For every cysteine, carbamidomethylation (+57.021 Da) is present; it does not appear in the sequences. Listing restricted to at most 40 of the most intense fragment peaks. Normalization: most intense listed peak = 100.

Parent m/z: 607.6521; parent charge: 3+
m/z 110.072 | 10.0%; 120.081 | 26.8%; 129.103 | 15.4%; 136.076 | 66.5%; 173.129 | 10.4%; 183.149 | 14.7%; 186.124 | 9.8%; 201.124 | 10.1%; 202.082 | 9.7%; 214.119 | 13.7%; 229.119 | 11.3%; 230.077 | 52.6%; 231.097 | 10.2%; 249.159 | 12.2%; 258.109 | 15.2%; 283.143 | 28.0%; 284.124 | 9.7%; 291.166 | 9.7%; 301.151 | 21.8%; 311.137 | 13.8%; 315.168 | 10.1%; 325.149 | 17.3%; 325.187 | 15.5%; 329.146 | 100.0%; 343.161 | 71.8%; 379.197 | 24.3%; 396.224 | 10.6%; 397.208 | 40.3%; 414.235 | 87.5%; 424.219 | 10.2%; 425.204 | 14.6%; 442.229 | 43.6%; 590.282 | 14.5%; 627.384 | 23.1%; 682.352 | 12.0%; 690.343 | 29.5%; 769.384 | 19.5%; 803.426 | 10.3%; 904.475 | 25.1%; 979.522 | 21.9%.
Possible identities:
  EGAIAADLTPISPSDVHK	very likely
Calculated mass: 1819.9316 Da; Explained intensity: 24%; Bonds covered: 5 of 17; Source protein: ATP-dependent 6-phosphofructokinase subunit beta (PFK2, P16862); Protein's organism: Saccharomyces cerevisiae; Observed mass: 1819.934 Da; Residues the ladder does not order: E1-A3, I4-A5, A6-T9, P10-I11, P13-K18
Labelled peaks: imm H at 110.072 | y1-H2O at 129.103 | b3 at 258.109 | a5 at 414.235 | b5-H2O at 424.219 | b5 at 442.229 | y6 at 682.352 | y7 at 769.384 | y9 at 979.522

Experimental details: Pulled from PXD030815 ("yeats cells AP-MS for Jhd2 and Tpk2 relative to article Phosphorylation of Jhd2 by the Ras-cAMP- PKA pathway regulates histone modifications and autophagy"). Sample source (organism): Saccharomyces cerevisiae. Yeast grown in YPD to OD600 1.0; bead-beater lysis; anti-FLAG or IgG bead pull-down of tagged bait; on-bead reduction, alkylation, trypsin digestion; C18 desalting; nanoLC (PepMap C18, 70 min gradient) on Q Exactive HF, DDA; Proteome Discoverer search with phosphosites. Enzyme used for proteolysis: trypsin. Instrument: Q Exactive HF; fragmentation: HCD.